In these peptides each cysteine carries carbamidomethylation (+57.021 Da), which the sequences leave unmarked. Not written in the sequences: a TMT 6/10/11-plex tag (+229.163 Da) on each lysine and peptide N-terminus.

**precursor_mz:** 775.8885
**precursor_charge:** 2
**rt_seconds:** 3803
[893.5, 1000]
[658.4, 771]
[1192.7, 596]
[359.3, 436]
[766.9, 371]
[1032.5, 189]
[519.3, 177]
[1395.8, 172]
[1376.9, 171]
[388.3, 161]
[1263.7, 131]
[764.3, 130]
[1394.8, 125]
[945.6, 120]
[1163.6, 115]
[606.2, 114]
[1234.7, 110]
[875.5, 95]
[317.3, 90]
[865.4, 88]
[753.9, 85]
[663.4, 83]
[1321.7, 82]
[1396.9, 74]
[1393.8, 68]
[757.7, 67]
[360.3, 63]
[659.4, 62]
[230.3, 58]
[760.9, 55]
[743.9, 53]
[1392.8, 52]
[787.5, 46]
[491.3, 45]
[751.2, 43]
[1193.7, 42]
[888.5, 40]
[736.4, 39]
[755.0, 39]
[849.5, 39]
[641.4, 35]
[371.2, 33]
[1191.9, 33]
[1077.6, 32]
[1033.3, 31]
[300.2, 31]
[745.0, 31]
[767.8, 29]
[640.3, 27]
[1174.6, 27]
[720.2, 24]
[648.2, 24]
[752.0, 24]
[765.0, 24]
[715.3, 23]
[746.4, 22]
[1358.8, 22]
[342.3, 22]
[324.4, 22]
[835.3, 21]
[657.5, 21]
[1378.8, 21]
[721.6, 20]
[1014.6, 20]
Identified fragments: b1+ (317.3); y3-NH3+ (342.3); y3+ (359.3); b2+ (388.3); a3+ (491.3); b3+ (519.3); b4+ (606.2); y6-H2O+ (640.3); y6-NH3+ (641.4); y6+ (658.4); y6+ 13C (659.4); b5+ (663.4); b6-H2O+ (746.4); parent-H2O++ (766.9); y7+ (787.5); a7+ (865.4); b7-H2O+ (875.5); y8+ (888.5); b7+ (893.5); y9+ (945.6); y10-H2O+ (1014.6); y10+ (1032.5); y10+ 13C (1033.3); b9+ (1077.6); y11+ (1163.6); b10-H2O+ (1174.6); b10+ (1192.7); b10+ 13C (1193.7); y12+ (1234.7); b11+ (1263.7); b12-H2O+ (1358.8)
Best match: SAMSGTEPSDAIR (prob. 0.99)
Modifications: only the fixed ones
Molecular formula: C60[13C]4H108N17[15N]O24S
Theoretical neutral mass: 1549.7609 Da
Precursor mass error: +1.0 ppm
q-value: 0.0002
From protein: Pachytene checkpoint protein 2 (PAPYR_6193, A0ABQ8UJG8)
Protein's organism: Paratrimastix pyriformis
Order not fixed by the main ion series: P8-S9, I12-R13

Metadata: The sample was sourced from Paratrimastix pyriformis. The sample: material: cells; tmt channels: differential centrifugation subcellular fractions (LOPIT). Enzymatic digestion was performed using trypsin. Measured on Orbitrap Fusion (CID). Fragment tolerance: 0.5 m/z.